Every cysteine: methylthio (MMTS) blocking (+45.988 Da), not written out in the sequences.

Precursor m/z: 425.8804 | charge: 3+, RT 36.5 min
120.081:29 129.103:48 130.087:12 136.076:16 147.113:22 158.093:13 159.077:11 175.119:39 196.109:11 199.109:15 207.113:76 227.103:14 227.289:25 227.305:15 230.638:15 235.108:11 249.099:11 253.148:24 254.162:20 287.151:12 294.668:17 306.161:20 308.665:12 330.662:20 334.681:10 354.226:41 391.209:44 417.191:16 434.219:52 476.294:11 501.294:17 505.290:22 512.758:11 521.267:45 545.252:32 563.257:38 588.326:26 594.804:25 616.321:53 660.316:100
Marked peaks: Imm-F = 120.081; y1-NH3 = 158.093; y1 = 175.119; b3++ = 196.109; PE-CO internal = 199.109; a2 = 207.113; PE internal = 227.103; b2 = 235.108; RP internal = 254.162; y2 = 306.161; b5++ = 308.665; y5++ = 330.662; b3 = 391.209; y3-NH3 = 417.191; y3 = 434.219; y8-NH3++ = 512.758; y8++ = 521.267; y4-H2O = 545.252; y4 = 563.257; a5 = 588.326; y9++ = 594.804; b5 = 616.321; y5 = 660.316
Assignment: SFRPQPEQMR
Match confidence: near certain
Theoretical neutral mass: 1274.6190 Da
Error: +0.3 ppm
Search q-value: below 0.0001
Observed mass: 1274.619 Da

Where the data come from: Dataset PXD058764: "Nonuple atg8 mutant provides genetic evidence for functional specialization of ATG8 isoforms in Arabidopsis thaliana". The specimen is from Arabidopsis thaliana. Experimental condition: strain: Col-0; material: seedlings, 7-day-old; extract: streptavidin pull-down of biotinylated proteins, on-bead trypsin digest. Proteolysis: trypsin. Fragmentation by HCD; spectra measured on Orbitrap Exploris 480.